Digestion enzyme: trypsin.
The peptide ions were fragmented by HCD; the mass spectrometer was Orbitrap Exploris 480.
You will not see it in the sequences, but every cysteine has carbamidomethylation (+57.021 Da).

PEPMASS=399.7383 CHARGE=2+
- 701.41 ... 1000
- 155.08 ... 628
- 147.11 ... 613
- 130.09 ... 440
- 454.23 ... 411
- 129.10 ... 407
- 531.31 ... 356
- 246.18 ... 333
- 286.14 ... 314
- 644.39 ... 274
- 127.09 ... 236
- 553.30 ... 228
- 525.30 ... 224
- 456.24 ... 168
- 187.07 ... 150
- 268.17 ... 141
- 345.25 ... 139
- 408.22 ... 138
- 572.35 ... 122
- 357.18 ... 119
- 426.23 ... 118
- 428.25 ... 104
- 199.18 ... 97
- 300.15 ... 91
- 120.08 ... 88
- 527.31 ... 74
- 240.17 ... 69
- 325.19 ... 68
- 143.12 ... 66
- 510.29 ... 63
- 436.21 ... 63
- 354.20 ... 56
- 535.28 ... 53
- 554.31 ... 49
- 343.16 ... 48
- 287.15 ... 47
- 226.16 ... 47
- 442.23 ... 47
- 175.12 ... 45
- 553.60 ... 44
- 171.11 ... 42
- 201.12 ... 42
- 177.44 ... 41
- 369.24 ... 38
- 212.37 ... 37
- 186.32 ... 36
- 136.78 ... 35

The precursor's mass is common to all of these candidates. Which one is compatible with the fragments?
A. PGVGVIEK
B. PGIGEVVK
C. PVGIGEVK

Answer: B

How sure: 99%
Identified fragments:
a2	127.09
y1-H2O	129.10
y1-NH3	130.09
int(GI-CO)	143.12
y1	147.11
b2	155.08
int(GI)	171.11
int(GE)	187.07
a3	240.17
y2	246.18
b3	268.17
int(GEV)	286.14
int(IGE)	300.15
y3	345.25
int(GIGE)	357.18
a5	426.23
b5-H2O	436.21
b5	454.23
a6	525.30
y5	531.31
b6-H2O	535.28
b6	553.30
y6	644.39
y7	701.41